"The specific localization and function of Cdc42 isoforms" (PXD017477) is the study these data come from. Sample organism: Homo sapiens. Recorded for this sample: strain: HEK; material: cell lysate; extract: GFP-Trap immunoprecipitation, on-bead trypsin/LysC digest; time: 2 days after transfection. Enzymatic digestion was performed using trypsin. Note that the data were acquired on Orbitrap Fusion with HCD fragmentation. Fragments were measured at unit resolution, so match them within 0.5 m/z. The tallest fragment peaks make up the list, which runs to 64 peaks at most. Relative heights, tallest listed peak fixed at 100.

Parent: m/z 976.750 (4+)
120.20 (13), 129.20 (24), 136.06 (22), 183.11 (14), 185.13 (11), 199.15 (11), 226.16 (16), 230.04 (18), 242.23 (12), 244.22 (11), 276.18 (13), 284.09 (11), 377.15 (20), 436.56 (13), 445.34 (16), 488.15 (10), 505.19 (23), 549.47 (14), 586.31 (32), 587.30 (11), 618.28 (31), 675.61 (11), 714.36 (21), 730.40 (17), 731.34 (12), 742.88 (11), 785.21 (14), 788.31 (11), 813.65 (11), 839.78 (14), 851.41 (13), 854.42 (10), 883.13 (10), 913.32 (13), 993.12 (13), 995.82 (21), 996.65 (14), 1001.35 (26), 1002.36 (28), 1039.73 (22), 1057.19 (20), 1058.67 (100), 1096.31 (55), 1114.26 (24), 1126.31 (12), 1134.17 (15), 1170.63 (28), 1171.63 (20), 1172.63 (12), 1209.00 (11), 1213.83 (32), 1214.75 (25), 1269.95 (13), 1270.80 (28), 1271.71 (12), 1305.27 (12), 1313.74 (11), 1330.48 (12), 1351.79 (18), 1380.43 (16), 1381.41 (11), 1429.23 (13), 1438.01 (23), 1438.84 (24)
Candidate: NDFQLIGIQDGYLSLLQDSGEVREDLRLPEGDLGK as its M+1 isotope
Posterior probability: 0.85
Close rivals: other [0.15]
Modified residues: none
Formula: C170H272N46O59
Share of listed intensity explained: 40%
Species: Homo sapiens
Observed mass: 3902.971 Da (M+1 peak)
Explained peaks:
120.20 13 imm. F
129.20 24 unknown
136.06 22 imm. Y
183.11 14 unknown
185.13 11 unknown
199.15 11 unknown
226.16 16 unknown
230.04 18 b2
242.23 12 unknown
244.22 11 unknown
276.18 13 unknown
284.09 11 unknown
377.15 20 b3
436.56 13 unknown
445.34 16 unknown
488.15 10 b4-NH3
505.19 23 b4
549.47 14 y10^2
586.31 32 unknown
587.30 11 unknown
618.28 31 y6 or b5
675.61 11 unknown
714.36 21 b6-NH3
730.40 17 unknown
731.34 12 unknown
742.88 11 y20^3
785.21 14 unknown
788.31 11 b7
813.65 11 unknown
839.78 14 unknown
851.41 13 unknown
854.42 10 unknown
883.13 10 unknown
913.32 13 unknown
993.12 13 y18^2
995.82 21 unknown
996.65 14 unknown
1001.35 26 unknown
1002.36 28 unknown
1039.73 22 unknown
1057.19 20 y19^2
1058.67 100 y29^3
1096.31 55 y30^3 or b29^3
1114.26 24 unknown
1126.31 12 unknown
1134.17 15 unknown
1170.63 28 unknown
1171.63 20 unknown
1172.63 12 unknown
1209.00 11 unknown
1213.83 32 y22^2
1214.75 25 unknown
1269.95 13 unknown
1270.80 28 unknown
1271.71 12 unknown
1305.27 12 unknown
1313.74 11 unknown
1330.48 12 unknown
1351.79 18 y24^2
1380.43 16 y25^2
1381.41 11 unknown
1429.23 13 unknown
1438.01 23 y26^2
1438.84 24 unknown